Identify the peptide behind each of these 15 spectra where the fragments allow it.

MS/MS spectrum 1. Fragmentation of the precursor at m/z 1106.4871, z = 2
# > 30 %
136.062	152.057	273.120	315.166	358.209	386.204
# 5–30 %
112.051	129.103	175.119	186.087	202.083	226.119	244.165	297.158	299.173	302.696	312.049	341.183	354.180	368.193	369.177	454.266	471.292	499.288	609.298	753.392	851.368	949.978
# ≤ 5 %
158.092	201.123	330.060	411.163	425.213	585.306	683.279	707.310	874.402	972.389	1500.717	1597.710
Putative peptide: unassigned

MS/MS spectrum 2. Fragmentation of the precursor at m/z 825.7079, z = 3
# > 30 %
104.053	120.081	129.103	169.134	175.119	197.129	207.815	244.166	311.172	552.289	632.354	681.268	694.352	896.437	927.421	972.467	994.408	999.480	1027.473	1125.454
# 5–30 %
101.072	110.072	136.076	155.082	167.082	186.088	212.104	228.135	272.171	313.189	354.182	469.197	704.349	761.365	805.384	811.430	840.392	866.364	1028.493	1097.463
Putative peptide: unassigned

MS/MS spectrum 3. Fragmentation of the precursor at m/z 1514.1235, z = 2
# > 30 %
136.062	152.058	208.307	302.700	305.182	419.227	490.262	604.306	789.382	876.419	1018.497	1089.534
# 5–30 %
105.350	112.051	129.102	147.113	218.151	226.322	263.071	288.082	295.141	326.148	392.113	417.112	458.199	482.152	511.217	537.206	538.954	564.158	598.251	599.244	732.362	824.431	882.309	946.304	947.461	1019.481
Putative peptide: unassigned

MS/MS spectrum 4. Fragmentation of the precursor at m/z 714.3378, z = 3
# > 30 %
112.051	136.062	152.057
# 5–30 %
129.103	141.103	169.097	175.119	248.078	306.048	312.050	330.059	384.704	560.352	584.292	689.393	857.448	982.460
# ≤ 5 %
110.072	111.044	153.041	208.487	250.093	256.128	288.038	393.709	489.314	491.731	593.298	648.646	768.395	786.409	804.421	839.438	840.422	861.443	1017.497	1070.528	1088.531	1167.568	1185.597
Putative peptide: none found

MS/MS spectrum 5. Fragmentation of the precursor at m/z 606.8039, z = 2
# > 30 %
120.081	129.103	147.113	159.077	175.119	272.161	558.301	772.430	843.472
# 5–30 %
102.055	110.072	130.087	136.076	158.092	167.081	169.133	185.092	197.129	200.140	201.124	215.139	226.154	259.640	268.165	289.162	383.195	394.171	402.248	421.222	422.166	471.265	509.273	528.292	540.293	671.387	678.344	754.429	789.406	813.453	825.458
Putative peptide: TGLATLSS(+79.97)IGGR
Conf.: moderate
Close rivals: TGLATLS(+79.97)SIGGR (very weak)
These differ only in where the modification sits.
Annotation for the first candidate:
158.092: y1-NH3
159.077: b2
175.119: y1
272.161: b3
289.162: y3
402.248: y4
471.265: y5-H3PO4
558.301: y6-H3PO4
671.387: y7-H3PO4
772.430: y8-H3PO4
843.472: y9-H3PO4

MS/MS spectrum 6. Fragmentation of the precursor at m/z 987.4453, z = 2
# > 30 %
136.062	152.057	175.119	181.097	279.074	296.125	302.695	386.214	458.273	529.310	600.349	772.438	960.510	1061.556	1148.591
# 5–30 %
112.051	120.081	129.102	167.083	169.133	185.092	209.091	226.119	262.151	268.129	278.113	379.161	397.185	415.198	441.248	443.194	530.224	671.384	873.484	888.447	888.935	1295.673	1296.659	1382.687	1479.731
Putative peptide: DT(+79.97)PTPSFSTSTTAAAPVSR
Conf.: moderate
Close rivals: DTPT(+79.97)PSFSTSTTAAAPVSR (very weak)
These differ only in where the modification sits.
Annotation for the first candidate:
120.081: imm. F
167.083: internal PS-H2O
175.119: y1
185.092: internal PS
262.151: y2
279.074: internal T(+79.97)P
296.125: b3-H3PO4
441.248: y4-NH3
458.273: y4
529.310: y5
600.349: y6
671.384: y7
772.438: y8
873.484: y9
960.510: y10
1061.556: y11
1148.591: y12
1295.673: y13
1296.659: y13 isotope
1382.687: y14
1479.731: y15

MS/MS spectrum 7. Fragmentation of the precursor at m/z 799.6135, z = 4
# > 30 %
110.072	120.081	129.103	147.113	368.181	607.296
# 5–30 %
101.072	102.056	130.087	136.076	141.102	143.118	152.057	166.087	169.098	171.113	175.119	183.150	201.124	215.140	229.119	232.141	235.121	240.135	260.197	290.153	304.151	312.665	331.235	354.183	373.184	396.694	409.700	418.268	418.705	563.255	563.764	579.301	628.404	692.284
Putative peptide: none found

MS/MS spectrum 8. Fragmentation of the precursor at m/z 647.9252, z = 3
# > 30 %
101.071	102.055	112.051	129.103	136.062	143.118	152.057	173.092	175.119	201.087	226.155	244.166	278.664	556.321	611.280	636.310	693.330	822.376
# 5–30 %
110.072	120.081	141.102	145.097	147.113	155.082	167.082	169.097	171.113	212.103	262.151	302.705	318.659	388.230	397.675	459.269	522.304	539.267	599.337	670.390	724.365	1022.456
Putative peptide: unknown

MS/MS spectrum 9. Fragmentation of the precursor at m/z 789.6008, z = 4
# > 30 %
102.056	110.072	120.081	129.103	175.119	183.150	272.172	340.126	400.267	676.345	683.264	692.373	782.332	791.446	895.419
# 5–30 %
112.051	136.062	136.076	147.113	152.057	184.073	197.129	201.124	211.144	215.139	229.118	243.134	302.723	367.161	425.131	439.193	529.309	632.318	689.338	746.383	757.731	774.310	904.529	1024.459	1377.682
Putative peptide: SDHVEDVLEES(+79.97)DVEIGDDGEIVYEKPR at M+2
Conf.: very strong
Close rivals: none close
Monoisotopic mass: 3152.3711 Da
Order not shown by the fragments: S1-H3, E5-D6, E10-I15, G16-E20
Annotation:
102.056: imm. E
110.072: imm. H
136.076: imm. Y
175.119: y1
201.124: internal VE-CO
215.139: internal LE-CO
229.118: internal VE
243.134: internal LE
272.172: y2
340.126: b3
400.267: y3
439.193: b4
529.309: y4
683.264: b6
689.338: y12²⁺
692.373: y5
782.332: b7
791.446: y6
895.419: b8
904.529: y7
1024.459: b9

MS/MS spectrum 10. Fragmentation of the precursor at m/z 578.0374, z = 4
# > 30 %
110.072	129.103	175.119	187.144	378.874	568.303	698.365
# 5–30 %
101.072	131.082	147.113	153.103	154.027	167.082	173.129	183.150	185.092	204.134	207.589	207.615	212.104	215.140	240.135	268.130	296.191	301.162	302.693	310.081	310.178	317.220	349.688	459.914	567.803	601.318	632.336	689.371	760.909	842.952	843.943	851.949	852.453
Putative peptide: not identified

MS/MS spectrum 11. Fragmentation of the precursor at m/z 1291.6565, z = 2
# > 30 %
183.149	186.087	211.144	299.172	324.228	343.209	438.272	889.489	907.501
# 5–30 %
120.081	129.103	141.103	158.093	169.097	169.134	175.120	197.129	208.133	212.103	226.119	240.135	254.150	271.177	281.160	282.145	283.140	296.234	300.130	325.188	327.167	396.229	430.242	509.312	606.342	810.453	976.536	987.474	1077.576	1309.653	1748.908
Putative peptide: NAIPIINPATGITMTS(+79.97)PPPSVSPAR
Conf.: strong
Close rivals: none close
Monoisotopic mass: 2581.2975 Da
Order not shown by the fragments: N1-A2, I6-S16, P18-V21, P23-A24
Annotation:
141.103: internal PA-CO
158.093: a2
169.097: internal PA
175.120: y1
183.149: internal IP-CO
186.087: b2
211.144: internal IP
212.103: internal NP
271.177: a3
281.160: b3-H2O
282.145: b3-NH3
283.140: internal NPA
299.172: b3
324.228: internal IPI
325.188: internal INP
327.167: internal PATG
343.209: y3
396.229: b4
430.242: y4
438.272: internal PIIN
509.312: b5
810.453: y8
889.489: y9-H2O
907.501: y9
1077.576: y11-H3PO4
1309.653: y13-H3PO4
1748.908: y18-H3PO4

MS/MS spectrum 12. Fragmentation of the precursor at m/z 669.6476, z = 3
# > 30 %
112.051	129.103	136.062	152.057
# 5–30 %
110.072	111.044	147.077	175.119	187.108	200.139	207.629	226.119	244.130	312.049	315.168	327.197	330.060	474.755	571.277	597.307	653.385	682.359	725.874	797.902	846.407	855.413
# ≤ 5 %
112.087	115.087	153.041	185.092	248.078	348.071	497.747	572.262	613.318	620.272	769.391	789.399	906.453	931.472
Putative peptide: AKDGSSGLSSAPES(+79.97)PPQRR
Conf.: strong
Close rivals: none close
Monoisotopic mass: 2005.9218 Da
Order not shown by the fragments: A1-K2, G4-S14, P15-R18
Annotation:
112.087: imm. R-NH3
175.119: y1
200.139: b2
315.168: b3
327.197: y5²⁺
474.755: y8-H3PO4²⁺
597.307: y11-H3PO4²⁺
653.385: y5
682.359: y13-H3PO4²⁺
725.874: y14-H3PO4²⁺
769.391: y15-H3PO4²⁺
797.902: y16-H3PO4²⁺
855.413: y17-H3PO4²⁺

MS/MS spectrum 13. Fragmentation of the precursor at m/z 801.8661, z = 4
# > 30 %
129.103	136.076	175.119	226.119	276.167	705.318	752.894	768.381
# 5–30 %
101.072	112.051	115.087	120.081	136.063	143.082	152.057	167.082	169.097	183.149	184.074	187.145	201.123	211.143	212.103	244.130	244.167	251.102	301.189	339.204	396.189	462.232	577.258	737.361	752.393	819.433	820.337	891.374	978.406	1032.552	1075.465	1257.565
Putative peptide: not identified

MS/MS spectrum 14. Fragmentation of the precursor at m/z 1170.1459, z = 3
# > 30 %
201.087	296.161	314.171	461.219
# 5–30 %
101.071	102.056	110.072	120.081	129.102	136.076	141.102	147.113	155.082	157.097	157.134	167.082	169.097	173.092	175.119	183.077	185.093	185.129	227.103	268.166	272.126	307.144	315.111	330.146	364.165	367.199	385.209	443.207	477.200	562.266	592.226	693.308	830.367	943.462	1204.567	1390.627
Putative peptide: unknown

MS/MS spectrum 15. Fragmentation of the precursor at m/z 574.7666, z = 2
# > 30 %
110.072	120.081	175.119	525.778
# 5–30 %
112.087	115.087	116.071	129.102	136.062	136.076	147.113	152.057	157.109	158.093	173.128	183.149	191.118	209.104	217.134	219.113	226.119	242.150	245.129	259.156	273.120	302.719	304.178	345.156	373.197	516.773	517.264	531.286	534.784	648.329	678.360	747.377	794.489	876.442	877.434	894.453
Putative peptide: RFS(+79.97)FAGIDR
Conf.: very strong
Close rivals: none close
Monoisotopic mass: 1147.5176 Da
Order not shown by the fragments: R1-F2, A5-D8
Annotation:
112.087: imm. R-NH3
120.081: imm. F
157.109: y1-H2O
158.093: y1-NH3
175.119: y1
191.118: internal FA-CO
219.113: internal FA
242.150: internal AGI
273.120: y2-NH3
304.178: b2
373.197: b3-H3PO4
525.778: precursor-H3PO4²⁺
531.286: y5
648.329: b6-H3PO4
678.360: y6
747.377: y7-H3PO4
876.442: b8-H3PO4
877.434: b8-H3PO4 isotope
894.453: y8-H3PO4

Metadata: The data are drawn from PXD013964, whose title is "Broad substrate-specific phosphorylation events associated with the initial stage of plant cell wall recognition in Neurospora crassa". Origin (species): Neurospora crassa. Data were collected on Q Exactive.